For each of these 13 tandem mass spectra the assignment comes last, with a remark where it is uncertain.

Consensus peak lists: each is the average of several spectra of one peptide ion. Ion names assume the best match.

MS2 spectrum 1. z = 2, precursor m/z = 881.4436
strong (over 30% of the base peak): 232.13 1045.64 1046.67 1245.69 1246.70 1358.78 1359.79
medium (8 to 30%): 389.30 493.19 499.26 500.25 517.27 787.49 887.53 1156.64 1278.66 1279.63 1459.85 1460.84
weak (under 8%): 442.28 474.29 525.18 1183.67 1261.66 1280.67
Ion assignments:
y8	887.53
y10	1045.64
y12	1245.69
y13	1358.78
y14	1459.85
b2	232.13
b5	517.27
y11-H2O	1156.64
b5-H2O	499.26
y10 13C	1046.67
y12 13C	1246.70
y13 13C	1359.79
y14 13C	1460.84
Best hit: C(+57.02)AATLAEGTTIIENAAR (0.90)
Molecular formula: C72H124N22O27S

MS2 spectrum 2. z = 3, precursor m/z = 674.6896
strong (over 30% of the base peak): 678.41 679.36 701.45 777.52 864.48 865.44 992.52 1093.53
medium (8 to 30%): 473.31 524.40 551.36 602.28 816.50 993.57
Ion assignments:
y5	678.41
y6	777.52
y7	864.48
y8	992.52
y9	1093.53
b5	602.28
b6	701.45
b7	816.50
y5 13C	679.36
y7 13C	865.44
y8 13C	993.57
Best hit: LDPIYVDLTQSVQDFLR (0.99)
Molecular formula: C92H144N22O29

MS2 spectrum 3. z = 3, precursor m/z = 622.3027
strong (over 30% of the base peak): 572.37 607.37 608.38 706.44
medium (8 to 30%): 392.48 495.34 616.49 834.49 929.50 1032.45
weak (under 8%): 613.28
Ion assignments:
b5	607.37
b6	706.44
b7	834.49
p-H2O 3+	616.49
b5 13C	608.38
Best hit: HELNIVQNN(+0.98)EFVDHR (0.30) or HELNIVQN(+0.98)NEFVDHR (0.20) or HELN(+0.98)IVQNNEFVDHR (0.10)

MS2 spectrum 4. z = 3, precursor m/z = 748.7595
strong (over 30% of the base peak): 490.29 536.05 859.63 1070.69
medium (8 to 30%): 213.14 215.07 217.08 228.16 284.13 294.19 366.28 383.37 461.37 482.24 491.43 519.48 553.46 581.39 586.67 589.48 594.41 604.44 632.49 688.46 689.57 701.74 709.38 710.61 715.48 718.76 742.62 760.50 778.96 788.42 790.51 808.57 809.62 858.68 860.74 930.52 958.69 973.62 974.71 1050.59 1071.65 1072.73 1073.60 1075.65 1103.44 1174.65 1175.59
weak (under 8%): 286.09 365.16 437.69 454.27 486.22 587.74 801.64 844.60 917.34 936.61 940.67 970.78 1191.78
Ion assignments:
y2	294.19
y4	490.29
y5	589.48
y6	688.46
y7	801.64
y8	858.68
y9	973.62
y10	1070.69
y10 2+	536.05
y11 2+	586.67
b5	632.49
b7	788.42
b8	859.63
b9	958.69
b10	1073.60
b11	1174.65
b9-H2O	940.67
a5	604.44
a7	760.50
y4 13C	491.43
b8 13C	860.74
y9 13C	974.71
y10 13C	1071.65
Best hit: KYINIGVAVDTPN(+0.98)GLVVPVFK (0.99)
Molecular formula: C106H170N24O29

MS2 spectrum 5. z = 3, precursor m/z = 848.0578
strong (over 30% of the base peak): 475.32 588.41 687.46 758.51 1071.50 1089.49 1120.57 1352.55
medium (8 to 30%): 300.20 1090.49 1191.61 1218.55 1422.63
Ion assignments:
y5	475.32
y6	588.41
y7	687.46
y8	758.51
y11	1120.57
y12	1191.61
b3	300.20
b10	1089.49
b13	1422.63
b10-H2O	1071.50
b11-H2O	1218.55
b10 13C	1090.49
Best hit: EIGYVHSDMGFDAN(+0.98)SC(+57.02)AVLSAIGK (0.90)
Molecular formula: C109H168N28O38S2

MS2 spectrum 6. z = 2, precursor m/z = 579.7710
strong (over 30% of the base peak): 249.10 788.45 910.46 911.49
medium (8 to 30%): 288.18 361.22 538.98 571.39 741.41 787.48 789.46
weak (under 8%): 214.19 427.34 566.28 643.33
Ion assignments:
y3	361.22
y7 2+	427.34
y8	910.46
b2	249.10
b3-H2O	288.18
y8 13C	911.49
Best hit: M(+15.99)TGLESYDVK (0.90)
Molecular formula: C49H79N11O19S

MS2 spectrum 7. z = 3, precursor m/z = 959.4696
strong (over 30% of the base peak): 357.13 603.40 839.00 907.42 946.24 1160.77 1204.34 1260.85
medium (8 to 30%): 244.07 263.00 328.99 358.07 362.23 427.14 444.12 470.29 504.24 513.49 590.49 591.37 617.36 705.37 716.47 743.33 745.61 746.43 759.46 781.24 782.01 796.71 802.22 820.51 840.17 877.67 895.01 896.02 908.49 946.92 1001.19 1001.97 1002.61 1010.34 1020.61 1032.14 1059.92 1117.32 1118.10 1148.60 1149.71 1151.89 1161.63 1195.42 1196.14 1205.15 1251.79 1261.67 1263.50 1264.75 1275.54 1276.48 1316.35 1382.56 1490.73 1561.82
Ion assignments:
y5	590.49
y6	705.37
y7	820.51
y8	907.42
y9	1020.61
y10	1148.60
y11	1263.50
y13	1490.73
y14	1561.82
y15 2+	839.00
y17 2+	946.24
y18 2+	1010.34
y19 2+	1059.92
y20 2+	1117.32
y21 2+	1160.77
y22 2+	1204.34
y23 2+	1260.85
y25 2+	1382.56
b3	357.13
b4	470.29
b7	759.46
y18-H2O 2+	1001.19
y23-H2O 2+	1251.79
b3 13C	358.07
y8 13C	908.49
y10 13C	1149.71
Best hit: IDQLSSDVQTLN(+0.98)AKVDQLSN(+0.98)DVNAMR (0.90) or IDQLSSDVQTLN(+0.98)AKVDQLSNDVN(+0.98)AMR (0.05)
Molecular formula: C118H198N34O47S

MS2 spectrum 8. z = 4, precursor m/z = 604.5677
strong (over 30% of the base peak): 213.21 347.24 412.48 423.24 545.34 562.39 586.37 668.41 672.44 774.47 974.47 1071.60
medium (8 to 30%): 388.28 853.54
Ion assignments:
y6	562.39
y8	774.47
y13 2+	672.44
b2	213.21
Best hit: LVAHDGPVLGLHPMFGPDSGSLAK (0.60)

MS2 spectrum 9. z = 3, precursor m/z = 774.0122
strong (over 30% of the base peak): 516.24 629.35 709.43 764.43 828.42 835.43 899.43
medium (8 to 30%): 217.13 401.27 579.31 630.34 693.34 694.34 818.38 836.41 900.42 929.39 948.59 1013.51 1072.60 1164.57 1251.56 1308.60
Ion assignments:
y7	828.42
y8	899.43
b4	516.24
b5	629.35
b7 2+	401.27
b8	929.39
b11	1308.60
b5 13C	630.34
y8 13C	900.42
Best hit: MQQQLGDQYSELAANEGYM(+15.99)K (0.90)
Molecular formula: C97H150N26O36S2

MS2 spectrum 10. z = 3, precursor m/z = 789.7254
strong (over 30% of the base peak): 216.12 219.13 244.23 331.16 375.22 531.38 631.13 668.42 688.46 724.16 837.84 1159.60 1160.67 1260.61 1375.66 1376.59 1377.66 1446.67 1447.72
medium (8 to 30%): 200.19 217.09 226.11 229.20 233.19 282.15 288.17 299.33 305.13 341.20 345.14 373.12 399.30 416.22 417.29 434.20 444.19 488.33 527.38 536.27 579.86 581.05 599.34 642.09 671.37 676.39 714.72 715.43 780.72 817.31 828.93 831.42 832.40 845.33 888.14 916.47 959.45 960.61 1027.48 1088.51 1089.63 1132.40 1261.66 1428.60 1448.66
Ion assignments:
y2	244.23
y3	331.16
y4	444.19
y5	531.38
y6	668.42
y7	831.42
y8	959.45
y9	1088.51
y10	1159.60
y11	1260.61
y11 2+	631.13
y12	1375.66
y12 2+	688.46
y13	1446.67
y13 2+	724.16
y14 2+	780.72
y15 2+	837.84
b2	219.13
b4	434.20
y2-H2O	226.11
b3-H2O	288.17
b6-H2O	676.39
b4-H2O or y7 2+	416.22
y7 13C	832.40
y8 13C	960.61
y10 13C	1160.67
y12 13C	1376.59
y13 13C	1447.72
Best hit: AFSQFLNLAN(+0.98)TAEQYHSISPK (0.99)
Molecular formula: C107H159N27O34

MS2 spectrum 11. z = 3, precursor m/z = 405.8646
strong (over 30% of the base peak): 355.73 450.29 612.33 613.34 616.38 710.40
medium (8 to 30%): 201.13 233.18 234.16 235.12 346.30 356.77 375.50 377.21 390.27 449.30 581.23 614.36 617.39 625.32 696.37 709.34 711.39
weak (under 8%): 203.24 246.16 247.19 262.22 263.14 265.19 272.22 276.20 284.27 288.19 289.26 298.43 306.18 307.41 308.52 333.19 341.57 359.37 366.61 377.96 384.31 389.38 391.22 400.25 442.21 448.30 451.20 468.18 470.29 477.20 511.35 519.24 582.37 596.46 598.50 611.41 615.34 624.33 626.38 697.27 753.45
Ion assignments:
y2	333.19
y3	390.27
y4	519.24
y5	616.38
y6	753.45
y6 2+	377.21
b2	201.13
b3-H2O	346.30
y5 13C	617.39
Best hit: AEYVHPEGWK (0.90)
Molecular formula: C57H78N14O16

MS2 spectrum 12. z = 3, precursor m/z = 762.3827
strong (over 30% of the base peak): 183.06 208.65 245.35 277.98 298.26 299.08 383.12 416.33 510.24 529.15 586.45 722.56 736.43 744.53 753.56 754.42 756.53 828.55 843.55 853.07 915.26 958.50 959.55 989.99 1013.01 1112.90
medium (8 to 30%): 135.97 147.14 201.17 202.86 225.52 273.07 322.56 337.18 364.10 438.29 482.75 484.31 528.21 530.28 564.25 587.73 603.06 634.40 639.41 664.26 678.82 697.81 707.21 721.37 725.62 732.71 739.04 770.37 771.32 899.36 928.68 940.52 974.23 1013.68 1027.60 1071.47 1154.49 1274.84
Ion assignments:
y1	147.14
y4	416.33
y4 2+	208.65
y6	586.45
y8	843.55
y9	958.50
b5	484.31
b12 2+	664.26
y2-NH3	201.17
y9-H2O	940.52
p-H2O 3+	756.53
Best hit: N(+0.98)GVLVFTGDYFLDEQGLPTAK (0.90)
Molecular formula: C105H157N23O34

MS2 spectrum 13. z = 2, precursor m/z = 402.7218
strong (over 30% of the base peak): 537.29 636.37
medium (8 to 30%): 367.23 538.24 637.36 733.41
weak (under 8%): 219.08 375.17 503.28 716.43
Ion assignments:
y4	537.29
y5	636.37
y6	733.41
y6 2+	367.23
y6-NH3	716.43
y4 13C	538.24
y5 13C	637.36
Best hit: APVFQSR (0.99)
Molecular formula: C36H57N11O10

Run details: Sample from Escherichia coli. The fragments were produced by HCD. Fragment m/z values are accurate only to about 0.5.